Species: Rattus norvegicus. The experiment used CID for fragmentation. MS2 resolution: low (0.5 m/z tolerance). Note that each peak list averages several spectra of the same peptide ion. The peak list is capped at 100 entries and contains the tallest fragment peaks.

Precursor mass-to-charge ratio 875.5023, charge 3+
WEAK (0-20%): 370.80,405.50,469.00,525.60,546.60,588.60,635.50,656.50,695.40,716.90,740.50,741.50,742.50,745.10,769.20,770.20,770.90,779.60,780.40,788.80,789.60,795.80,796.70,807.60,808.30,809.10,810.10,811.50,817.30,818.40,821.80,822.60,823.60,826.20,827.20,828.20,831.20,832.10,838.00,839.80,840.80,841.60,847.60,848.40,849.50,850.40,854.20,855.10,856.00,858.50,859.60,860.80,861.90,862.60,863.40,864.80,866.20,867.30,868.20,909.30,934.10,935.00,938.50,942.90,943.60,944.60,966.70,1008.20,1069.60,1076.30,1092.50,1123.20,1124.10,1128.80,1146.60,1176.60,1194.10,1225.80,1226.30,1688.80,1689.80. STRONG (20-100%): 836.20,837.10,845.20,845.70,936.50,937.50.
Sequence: WLVEVSHLPLSGLGSIPVPLQQVR
Assignment confidence: fairly high, 90%
Other candidates: none
Mods: none
Explained intensity: 62%
Stretches of unproven order: W1-L8, P9-S15, P19-V23
Matched peaks: y6+ at 740.50 | y7+ at 839.80 | y8+ at 936.50 | y8++ at 469.00 | y16++ at 831.20 | b15++ at 788.80 | b16+ at 1688.80 | b16++ at 845.20 | b23++ at 1225.80 | b15-H2O++ at 779.60 | b16-H2O++ at 836.20 | b18-H2O++ at 934.10 | y6+ iso1 at 741.50 | y7+ iso1 at 840.80 | y8+ iso1 at 937.50 | b16+ iso1 at 1689.80